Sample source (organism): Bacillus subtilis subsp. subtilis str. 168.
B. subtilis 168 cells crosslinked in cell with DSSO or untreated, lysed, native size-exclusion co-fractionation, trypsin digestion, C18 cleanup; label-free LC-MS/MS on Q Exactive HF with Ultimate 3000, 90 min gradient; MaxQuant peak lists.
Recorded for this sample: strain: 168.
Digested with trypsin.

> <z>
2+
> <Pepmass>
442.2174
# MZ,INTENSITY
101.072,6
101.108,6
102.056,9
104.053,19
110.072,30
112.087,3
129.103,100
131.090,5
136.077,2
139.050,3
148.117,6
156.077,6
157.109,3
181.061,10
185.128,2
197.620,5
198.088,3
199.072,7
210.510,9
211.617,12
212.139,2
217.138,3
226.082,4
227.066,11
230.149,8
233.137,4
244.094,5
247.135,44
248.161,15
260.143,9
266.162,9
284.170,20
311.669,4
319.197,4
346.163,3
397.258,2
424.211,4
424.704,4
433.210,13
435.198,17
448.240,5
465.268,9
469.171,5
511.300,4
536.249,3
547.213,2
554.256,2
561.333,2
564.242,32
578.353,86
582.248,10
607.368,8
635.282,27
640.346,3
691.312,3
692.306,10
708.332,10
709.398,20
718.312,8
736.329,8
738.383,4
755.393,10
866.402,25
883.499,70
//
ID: QDENLHK
Posterior probability: 90%
Modified residues: none; Elemental formula: C36H58N12O14; Error: +0.8 ppm; Backbone bonds with an ion: 4 of 6; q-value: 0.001; From protein: Biotin carboxyl carrier protein of acetyl-CoA carboxylase (accB, P49786); Position in protein: 77-83; Species: Bacillus subtilis; Precursor neutral mass: 882.420 Da
Annotated peaks: a(1) at 101.072, K immonium at 101.108, E immonium at 102.056, H immonium at 110.072, y(1)-H2O at 129.103, b(2)-H2O at 226.082, b(2)-NH3 at 227.066, b(2) at 244.094, y(2)-H2O at 266.162, y(2) at 284.170, y(5)-H2O^2 at 311.669, y(3) at 397.258, prec-H2O^2 at 433.210, b(4)-H2O at 469.171, y(4) at 511.300, b(5)-H2O at 582.248, y(5) at 640.346